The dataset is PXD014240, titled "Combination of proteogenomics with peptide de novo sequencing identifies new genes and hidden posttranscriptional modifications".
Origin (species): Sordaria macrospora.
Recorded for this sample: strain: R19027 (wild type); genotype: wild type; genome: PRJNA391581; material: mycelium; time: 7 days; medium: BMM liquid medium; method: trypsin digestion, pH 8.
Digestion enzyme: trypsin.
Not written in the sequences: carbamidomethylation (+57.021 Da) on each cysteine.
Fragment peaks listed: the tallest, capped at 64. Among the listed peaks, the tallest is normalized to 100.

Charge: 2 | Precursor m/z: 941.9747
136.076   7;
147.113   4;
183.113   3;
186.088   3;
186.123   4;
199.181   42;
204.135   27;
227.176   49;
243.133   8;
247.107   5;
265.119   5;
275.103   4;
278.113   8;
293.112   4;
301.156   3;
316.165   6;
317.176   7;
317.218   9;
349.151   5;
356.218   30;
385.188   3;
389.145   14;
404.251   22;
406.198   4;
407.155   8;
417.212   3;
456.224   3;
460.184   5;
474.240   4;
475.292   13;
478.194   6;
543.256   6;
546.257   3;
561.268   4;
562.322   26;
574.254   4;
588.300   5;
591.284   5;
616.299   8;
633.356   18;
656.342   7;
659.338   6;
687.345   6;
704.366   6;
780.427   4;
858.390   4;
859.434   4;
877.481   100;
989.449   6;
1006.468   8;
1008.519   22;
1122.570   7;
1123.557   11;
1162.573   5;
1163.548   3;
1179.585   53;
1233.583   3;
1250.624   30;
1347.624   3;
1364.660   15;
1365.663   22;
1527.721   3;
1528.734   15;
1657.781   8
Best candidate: LLEYNAGNMPFASASIGK (very strong, 99%)
Modified residues: none
Elemental formula: C84H131N21O26S
Precursor mass error: +2.8 ppm
Bonds covered: 16 of 17
Protein's organism: Sordaria macrospora
Explained peaks: 136.076 imm(Y), 147.113 y1, 186.088 int NA, 186.123 y2-H2O, 199.181 a2, 204.135 y2, 227.176 b2, 243.133 int LE, 265.119 int EY-CO, 275.103 int EY-H2O, 278.113 int YN, 293.112 int EY, 316.165 int PFA, 317.218 y3, 349.151 int YNA, 356.218 b3, 389.145 int EYN-H2O, 404.251 y4, 406.198 int LEY, 407.155 int EYN, 475.292 y5, 478.194 int EYNA, 561.268 int PFASAS, 562.322 y6, 616.299 b5-NH3, 633.356 y7, 704.366 b6, 780.427 y8, 877.481 y9, 989.449 b9-NH3, 1006.468 b9, 1008.519 y10, 1122.570 y11, 1179.585 y12, 1250.624 y13, 1364.660 y14, 1365.663 y14 isotope, 1527.721 y15